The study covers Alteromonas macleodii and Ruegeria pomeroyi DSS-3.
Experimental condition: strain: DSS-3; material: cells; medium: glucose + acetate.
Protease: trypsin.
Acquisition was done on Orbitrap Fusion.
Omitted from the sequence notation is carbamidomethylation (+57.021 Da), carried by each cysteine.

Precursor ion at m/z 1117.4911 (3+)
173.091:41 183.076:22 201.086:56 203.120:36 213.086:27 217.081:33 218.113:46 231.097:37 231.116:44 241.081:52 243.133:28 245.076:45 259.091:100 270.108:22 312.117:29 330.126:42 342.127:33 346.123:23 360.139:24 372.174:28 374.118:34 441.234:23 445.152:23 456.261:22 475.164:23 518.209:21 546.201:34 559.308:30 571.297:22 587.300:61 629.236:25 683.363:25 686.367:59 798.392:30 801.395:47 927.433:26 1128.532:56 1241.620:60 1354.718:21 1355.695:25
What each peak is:
ion	m/z
y_3	218.113
b_2	231.116
b_5	587.300
b_6	686.367
b_7	801.395
b_10	1128.532
b_11	1241.620
b_12	1354.718
a_2	203.120
a_5	559.308
internal EEA-H2O	312.117
internal EEA	330.126
internal EET-H2O	342.127
internal TDE	346.123
internal EET	360.139
internal LEE	372.174
internal DEE	374.118
internal PTEL	441.234
internal LGWV	456.261
internal TDEE	475.164
internal PTELLE	683.363
ID: VMLGWVDPTELLEEAEETEEGETATDEEAGA
Certainty: probable, 90%
Mods: none; Chemical formula: C141H216N32O60S; Calculated monoisotopic mass: 3349.4555 Da; Error: -1.2 ppm; Matched intensity: 53%; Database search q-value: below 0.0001; Neutral mass: 3349.451 Da; Residues the ladder does not order: V1-M2, L3-W5, P8-E10, E13-E28, A29-A31